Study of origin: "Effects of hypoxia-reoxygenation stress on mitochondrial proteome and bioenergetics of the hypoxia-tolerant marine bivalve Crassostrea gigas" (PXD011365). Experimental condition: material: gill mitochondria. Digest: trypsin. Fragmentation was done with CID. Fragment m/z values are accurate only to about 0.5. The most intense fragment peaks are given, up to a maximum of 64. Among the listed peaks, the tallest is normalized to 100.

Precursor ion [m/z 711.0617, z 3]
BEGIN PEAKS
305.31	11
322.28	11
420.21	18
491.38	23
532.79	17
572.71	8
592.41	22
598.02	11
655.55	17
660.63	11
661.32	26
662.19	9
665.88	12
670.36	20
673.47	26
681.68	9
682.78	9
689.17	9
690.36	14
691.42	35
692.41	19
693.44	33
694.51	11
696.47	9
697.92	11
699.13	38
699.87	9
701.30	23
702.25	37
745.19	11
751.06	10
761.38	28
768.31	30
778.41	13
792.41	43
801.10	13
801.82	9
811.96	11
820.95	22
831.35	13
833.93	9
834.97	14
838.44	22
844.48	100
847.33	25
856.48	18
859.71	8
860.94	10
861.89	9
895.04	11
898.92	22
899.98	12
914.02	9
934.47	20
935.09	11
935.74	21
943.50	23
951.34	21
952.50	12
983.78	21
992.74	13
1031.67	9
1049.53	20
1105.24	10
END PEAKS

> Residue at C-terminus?
Lysine, written K.

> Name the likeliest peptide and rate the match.
VQVTNLLGGSIGSLTVTADSAK
How sure: 99%

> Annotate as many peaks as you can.
- 305.31: y3
- 420.21: y4
- 491.38: y5
- 592.41: y6
- 655.55: b6
- 670.36: b14²⁺
- 691.42: y7
- 692.41: y7 iso1
- 792.41: y8
- 820.95: b17²⁺
- 856.48: b18²⁺
- 914.02: b19²⁺
- 992.74: y10
- 1049.53: y11

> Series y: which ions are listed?
y3, y4, y5, y6, y7, y8, y10 and y11.

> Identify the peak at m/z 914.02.
You are looking at b19²⁺ at m/z 914.02, which corresponds to the first 19 residues (VQVTNLLGGSIGSLTVTAD), charge 2+.

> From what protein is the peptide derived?
Dolichyl-diphosphooligosaccharide--protein glycosyltransferase subunit 2 (CGI_10009177, K1QHM2), residues 316 to 337; it is shared, with other genes numbering 5.